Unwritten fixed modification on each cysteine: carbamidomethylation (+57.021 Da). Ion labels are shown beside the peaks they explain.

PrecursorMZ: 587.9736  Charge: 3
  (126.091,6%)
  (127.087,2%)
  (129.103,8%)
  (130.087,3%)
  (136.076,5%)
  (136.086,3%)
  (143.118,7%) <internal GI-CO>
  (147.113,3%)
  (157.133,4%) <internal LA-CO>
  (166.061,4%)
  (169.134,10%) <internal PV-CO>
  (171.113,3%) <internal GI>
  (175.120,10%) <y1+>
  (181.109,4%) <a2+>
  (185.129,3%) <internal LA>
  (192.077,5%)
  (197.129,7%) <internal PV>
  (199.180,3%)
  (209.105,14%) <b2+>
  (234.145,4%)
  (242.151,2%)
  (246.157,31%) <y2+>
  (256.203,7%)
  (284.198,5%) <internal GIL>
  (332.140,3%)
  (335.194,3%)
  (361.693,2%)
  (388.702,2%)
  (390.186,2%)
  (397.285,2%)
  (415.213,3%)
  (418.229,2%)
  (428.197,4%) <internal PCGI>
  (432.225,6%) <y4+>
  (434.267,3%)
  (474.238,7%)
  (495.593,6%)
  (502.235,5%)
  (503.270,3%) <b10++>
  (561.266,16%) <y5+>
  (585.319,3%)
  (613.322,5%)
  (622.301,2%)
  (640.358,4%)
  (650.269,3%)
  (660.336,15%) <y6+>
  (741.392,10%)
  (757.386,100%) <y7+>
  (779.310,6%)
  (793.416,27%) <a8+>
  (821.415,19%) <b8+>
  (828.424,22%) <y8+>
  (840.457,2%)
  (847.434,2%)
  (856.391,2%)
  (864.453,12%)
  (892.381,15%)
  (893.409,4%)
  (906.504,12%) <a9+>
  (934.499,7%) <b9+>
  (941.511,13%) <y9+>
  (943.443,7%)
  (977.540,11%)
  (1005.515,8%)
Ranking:
1. AHGKPCGILAPVEADAR	near certain
Mods: only the fixed ones
Molecular formula: C75H124N24O23S
Theoretical neutral mass: 1760.8992 Da
Intensity explained: 64%
Bonds covered: 9 of 16
Protein: 5-keto-4-deoxy-D-glucarate aldolase (garL, A0A4Q2E8G7)
Species: Enterobacter cloacae

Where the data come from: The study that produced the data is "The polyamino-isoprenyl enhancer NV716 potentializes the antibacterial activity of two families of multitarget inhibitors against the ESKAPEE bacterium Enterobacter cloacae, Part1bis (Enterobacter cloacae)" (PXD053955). This sample is of Enterobacter cloacae origin. Sample details: strain: ATCC 23355; material: cell lysate; extract: streptavidin enrichment of click-labelled proteins. Peptides were produced with trypsin as the protease. The measurements were made on Q Exactive Plus. The software merged each recognised isotope cluster into one peak at charge 1.